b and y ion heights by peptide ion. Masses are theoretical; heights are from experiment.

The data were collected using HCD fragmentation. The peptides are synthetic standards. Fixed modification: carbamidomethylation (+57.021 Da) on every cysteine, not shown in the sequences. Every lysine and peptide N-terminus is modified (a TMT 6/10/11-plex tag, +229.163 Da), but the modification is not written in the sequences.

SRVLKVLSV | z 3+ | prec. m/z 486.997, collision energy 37
118.09 31 y1
205.12 100 y2
237.16 55 b2++
286.69 7 b3++
317.20 7 b1
318.20 7 y3
343.23 3 b4++
444.31 17 y6++
473.30 17 b2
493.84 28 y7++
521.86 28 b5++
571.39 41 b6++
571.89 34 y8++
627.94 34 b7++
671.45 10 b8++
685.46 14 b4
774.53 10 y5
887.61 14 y6
986.68 14 y7

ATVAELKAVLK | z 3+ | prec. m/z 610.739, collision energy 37
301.21 54 b1
376.28 74 y1
402.26 36 b2
489.36 71 y2
501.32 41 b3
508.87 34 y5++
565.41 91 y6++
572.36 47 b4
586.38 100 b7++
588.43 44 y3
621.89 66 b8++
629.93 29 y7++
659.47 79 y4
665.45 55 y8++
671.43 89 b9++
701.40 74 b5
714.98 36 y9++
727.97 56 b10++
765.51 80 y10++
814.49 26 b6
1016.72 12 y5
1129.81 3 y6
1171.75 7 b7
1242.78 4 b8
1258.85 3 y7
1329.89 4 y8

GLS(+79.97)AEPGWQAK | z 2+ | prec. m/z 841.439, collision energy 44
287.19 100 b1
376.28 81 y1
400.28 44 b2
447.31 54 y2
575.37 24 y3
761.45 11 y4
818.47 8 y5
915.52 39 y6

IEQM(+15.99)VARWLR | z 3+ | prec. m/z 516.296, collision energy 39
175.12 100 y1
288.20 10 y2
343.25 30 b1
351.21 12 y5++
400.75 20 y6++
472.30 77 b2
474.28 36 y3
537.30 11 b7++
538.30 10 y8++
600.36 72 b3
602.82 6 y9++
630.34 11 b8++
686.88 11 b9++
747.39 11 b4

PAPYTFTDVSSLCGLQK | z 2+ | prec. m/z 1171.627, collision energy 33
376.28 41 y1
398.26 100 b2
495.31 4 b3
504.33 28 y2
617.42 8 y3
658.38 15 b4
674.44 18 y4
759.42 16 b5
834.47 25 y5
906.49 13 b6
947.55 9 y6
973.00 4 y15++
1007.54 7 b7
1008.52 4 y16++
1034.59 12 y7
1121.62 23 y8
1122.57 37 b8
1220.69 24 y9
1308.67 7 b10
1335.71 7 y10
1436.76 8 y11
1508.78 5 b12
1583.83 5 y12
1684.88 3 y13
1944.99 8 y15

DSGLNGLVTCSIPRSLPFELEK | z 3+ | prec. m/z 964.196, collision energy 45
345.20 81 b1
376.28 79 y1
432.23 33 b2
489.25 71 b3
505.32 22 y2
602.33 46 b4
618.40 30 y3
716.38 50 b5
747.45 12 y4
773.40 100 b6
886.48 65 b7
894.51 8 y5
985.55 31 b8
991.57 42 y6
1086.60 9 b9
1191.68 6 y8

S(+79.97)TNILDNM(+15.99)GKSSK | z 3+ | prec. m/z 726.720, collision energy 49
376.28 100 y1
397.17 17 b1
454.30 4 y4++
463.31 65 y2
482.81 23 y5++
550.34 63 y3
556.33 4 y6++
612.26 13 b3
725.34 6 b4
727.41 4 y9++
964.62 4 y5

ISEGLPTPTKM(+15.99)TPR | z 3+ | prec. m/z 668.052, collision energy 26
175.12 12 y1
272.17 19 y2
343.25 50 b1
430.29 12 b2
538.31 38 y7++
559.33 31 b3
616.35 38 b4
637.36 69 y9++
722.41 38 y11++
729.43 100 b5
741.95 12 b10++
786.93 6 y12++
815.47 6 b11++
830.45 56 y13++
865.99 19 b12++
927.53 31 b7
1075.61 19 y7

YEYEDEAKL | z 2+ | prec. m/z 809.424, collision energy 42
393.23 79 b1
489.36 37 y2
522.28 100 b2
560.40 34 y3
685.34 30 b3
689.44 38 y4
743.88 5 b8++
804.47 16 y5
814.38 25 b4
929.41 77 b5
933.51 9 y6
1058.45 34 b6
1096.57 9 y7
1129.49 12 b7
1225.61 4 y8

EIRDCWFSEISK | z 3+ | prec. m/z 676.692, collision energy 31
288.70 3 y3++
314.70 8 b3++
359.21 13 b1
372.22 52 b4++
376.28 28 y1
452.23 17 b5++
463.31 100 y2
472.30 3 b2
545.27 16 b6++
576.39 61 y3
618.81 49 b7++
662.32 28 b8++
705.43 32 y4
726.84 96 b9++
743.42 5 b4
778.89 4 y10++
783.38 42 b10++
792.47 72 y5
826.90 14 b11++
835.43 42 y11++
939.53 22 y6
1089.53 5 b6
1125.61 5 y7
1236.60 6 b7
1285.64 20 y8
1323.64 4 b8
1400.67 3 y9
1452.68 11 b9
1565.76 3 b10

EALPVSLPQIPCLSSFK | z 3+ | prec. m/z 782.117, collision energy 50
359.21 41 b1
376.28 23 y1
430.25 78 b2
523.34 7 y2
543.33 100 b3
610.38 7 y3
640.39 8 b4
697.41 12 y4
739.46 16 b5
810.49 5 y5
826.49 20 b6
939.57 3 b7
970.52 2 y6
1067.58 6 y7

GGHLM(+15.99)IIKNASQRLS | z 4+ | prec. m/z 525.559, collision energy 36
106.05 3 y1
110.07 16 imm(H)
241.14 39 b3++
287.19 1 b1
297.68 33 b4++
344.21 16 b2
371.20 47 b5++
375.24 3 y3
427.74 9 b6++
442.28 6 b8+++
480.29 6 b9+++
481.27 100 b3
484.28 3 b7++
503.29 4 y4
503.97 4 b10+++
532.98 1 b11+++
540.32 1 y12+++
566.84 41 y8++
590.33 11 y5
594.36 7 b4
623.38 44 y9++
627.70 4 b13+++
661.36 7 y6
665.40 1 b14+++
679.92 49 y10++
741.39 1 b5
753.44 14 y11++
775.41 11 y7

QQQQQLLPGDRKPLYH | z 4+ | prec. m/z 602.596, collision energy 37
156.08 14 y1
319.14 4 y2
358.23 16 b1
437.92 9 y9+++
486.29 27 b2
521.82 11 y6++
529.28 3 y4
579.34 6 y7++
614.35 25 b3
656.37 100 y9++
712.91 27 y10++
742.40 14 b4
751.44 2 b15+++
769.46 19 y11++
833.49 8 y12++
870.46 13 b5
897.51 3 y13++
983.55 6 b6
1157.66 2 y7